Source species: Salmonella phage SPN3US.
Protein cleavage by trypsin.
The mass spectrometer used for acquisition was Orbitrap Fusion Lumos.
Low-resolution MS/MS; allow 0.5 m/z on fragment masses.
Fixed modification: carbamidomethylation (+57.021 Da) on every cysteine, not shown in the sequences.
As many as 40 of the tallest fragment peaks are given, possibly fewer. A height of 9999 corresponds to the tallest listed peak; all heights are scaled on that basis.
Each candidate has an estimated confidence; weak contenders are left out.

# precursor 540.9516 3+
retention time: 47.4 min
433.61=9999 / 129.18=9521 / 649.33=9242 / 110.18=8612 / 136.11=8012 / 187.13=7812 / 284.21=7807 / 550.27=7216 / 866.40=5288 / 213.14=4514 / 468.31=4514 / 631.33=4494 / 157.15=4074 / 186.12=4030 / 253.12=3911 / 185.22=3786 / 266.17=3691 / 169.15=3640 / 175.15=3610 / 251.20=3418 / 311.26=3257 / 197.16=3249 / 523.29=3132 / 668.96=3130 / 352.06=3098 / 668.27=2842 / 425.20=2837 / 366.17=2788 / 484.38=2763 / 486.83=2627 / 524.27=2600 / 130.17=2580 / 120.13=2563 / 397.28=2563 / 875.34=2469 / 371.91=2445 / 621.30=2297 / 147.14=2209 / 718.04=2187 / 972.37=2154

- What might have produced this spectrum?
  ALIHDVPDEYAIHK, 0.99

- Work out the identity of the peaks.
  H immonium 110.18
y1-H2O+ 129.18
Y immonium 136.11
y1+ 147.14
a2+ 157.15
b2+ 185.22
y2-H2O+ 266.17
y2+ 284.21
y3+ 397.28
y4+ 468.31
y8++ or b9-H2O++ 486.83
b5+ 550.27
a6+ 621.30
y5+ 631.33
b6+ 649.33
y7+ 875.34
y8+ 972.37

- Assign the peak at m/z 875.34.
  m/z 875.34: y7+, the last 7 residues (DEYAIHK), charge 1+.

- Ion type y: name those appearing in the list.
  y1, y2, y3, y4, y5, y7 and y8.

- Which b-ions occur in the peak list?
  b2, b5 and b6.